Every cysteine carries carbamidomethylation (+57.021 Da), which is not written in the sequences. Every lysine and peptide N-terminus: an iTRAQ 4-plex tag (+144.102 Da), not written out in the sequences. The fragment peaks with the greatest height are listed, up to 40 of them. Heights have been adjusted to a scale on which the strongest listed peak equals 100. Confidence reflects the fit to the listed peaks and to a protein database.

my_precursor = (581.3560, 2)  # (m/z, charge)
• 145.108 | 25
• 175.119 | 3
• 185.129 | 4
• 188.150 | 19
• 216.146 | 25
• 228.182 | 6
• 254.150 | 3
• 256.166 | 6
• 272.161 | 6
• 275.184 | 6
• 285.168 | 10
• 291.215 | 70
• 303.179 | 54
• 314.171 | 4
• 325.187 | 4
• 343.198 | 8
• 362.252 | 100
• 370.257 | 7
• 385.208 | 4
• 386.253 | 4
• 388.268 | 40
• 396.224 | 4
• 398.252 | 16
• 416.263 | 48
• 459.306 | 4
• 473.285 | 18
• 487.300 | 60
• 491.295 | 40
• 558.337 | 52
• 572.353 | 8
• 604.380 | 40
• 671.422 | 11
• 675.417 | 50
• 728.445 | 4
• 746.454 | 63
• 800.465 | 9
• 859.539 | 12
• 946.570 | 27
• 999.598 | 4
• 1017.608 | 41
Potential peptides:
1) ASIAALEAK | high, 99%
Mods: only the fixed ones | Calculated mass: 1160.7009 Da | Precursor mass error: -2.9 ppm | Share of listed intensity explained: 92% | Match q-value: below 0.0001 | Source protein: Myosin-9 (Myh9, Q8VDD5) | Organism: Mus musculus | Order not shown by the fragments: none
Marked peaks:
• 145.108 | 25 whole tag
• 175.119 | 3 unknown
• 185.129 | 4 internal IA
• 188.150 | 19 a1+
• 216.146 | 25 b1+
• 228.182 | 6 unknown
• 254.150 | 3 internal SIA-H2O
• 256.166 | 6 internal IAA
• 272.161 | 6 internal SIA
• 275.184 | 6 a2+
• 285.168 | 10 b2-H2O+
• 291.215 | 70 y1+
• 303.179 | 54 b2+
• 314.171 | 4 internal ALE
• 325.187 | 4 unknown
• 343.198 | 8 internal SIAA
• 362.252 | 100 y2+
• 370.257 | 7 unknown
• 385.208 | 4 internal AALE
• 386.253 | 4 unknown
• 388.268 | 40 a3+
• 396.224 | 4 unknown
• 398.252 | 16 b3-H2O+
• 416.263 | 48 b3+
• 459.306 | 4 a4+
• 473.285 | 18 y3-H2O+
• 487.300 | 60 b4+
• 491.295 | 40 y3+
• 558.337 | 52 b5+
• 572.353 | 8 p-H2O++
• 604.380 | 40 y4+
• 671.422 | 11 b6+
• 675.417 | 50 y5+
• 728.445 | 4 y6-H2O+
• 746.454 | 63 y6+
• 800.465 | 9 b7+
• 859.539 | 12 y7+
• 946.570 | 27 y8+
• 999.598 | 4 unknown
• 1017.608 | 41 unknown

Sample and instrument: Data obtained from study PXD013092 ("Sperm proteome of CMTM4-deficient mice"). The biological material was derived from Mus musculus. Conditions of this sample: material: sperm; itraq mix: Cmtm4 knockout and wild type. Enzyme: trypsin. The data come from Q Exactive.